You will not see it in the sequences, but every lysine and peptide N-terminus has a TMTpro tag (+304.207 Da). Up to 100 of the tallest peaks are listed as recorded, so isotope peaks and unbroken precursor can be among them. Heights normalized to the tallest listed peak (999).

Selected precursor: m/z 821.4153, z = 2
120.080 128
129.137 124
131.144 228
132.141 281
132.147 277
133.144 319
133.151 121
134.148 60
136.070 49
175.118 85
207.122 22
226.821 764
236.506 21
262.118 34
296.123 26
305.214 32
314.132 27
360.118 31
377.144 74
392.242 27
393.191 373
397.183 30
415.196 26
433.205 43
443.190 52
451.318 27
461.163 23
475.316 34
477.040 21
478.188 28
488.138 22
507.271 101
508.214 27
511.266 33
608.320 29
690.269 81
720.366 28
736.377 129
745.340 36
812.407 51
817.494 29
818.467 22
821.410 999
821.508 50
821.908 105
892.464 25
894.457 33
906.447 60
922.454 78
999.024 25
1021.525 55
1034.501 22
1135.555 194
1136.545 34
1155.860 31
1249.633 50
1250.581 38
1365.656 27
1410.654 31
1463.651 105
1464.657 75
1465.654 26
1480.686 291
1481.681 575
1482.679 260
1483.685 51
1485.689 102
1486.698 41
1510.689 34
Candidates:
* SDTQWVIDSMR	confident
Precursor mass error: +0.5 ppm; Backbone bonds with an ion: 9 of 10; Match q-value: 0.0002; Residues whose order the peaks leave open: S9-M10
Ion assignments:
ion	m/z
y1 +R	175.12
y3 +SM	393.19
y4 +D	508.21
y6 +VI	720.37
y7 +W	906.45
y8 +Q	1034.50
y9 +T	1135.56
y10 +D	1250.58
b1 +S	392.24
b2 +D	507.27
b3 +T	608.32
b4 +Q	736.38
b5 +W	922.45
b6 +V	1021.53
b8 +ID	1249.63
a5	894.46
precursor-H2O²⁺	812.41
precursor²⁺	821.41
tag ion	305.21
tag reporter	129.14
tag reporter	131.14
tag reporter	132.14
tag reporter	132.15
tag reporter	133.14
tag reporter	133.15
tag reporter	134.15
precursor²⁺ isotope	821.91

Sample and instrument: The peptides result from digestion with trypsin. The measurements were made on Orbitrap Fusion Lumos.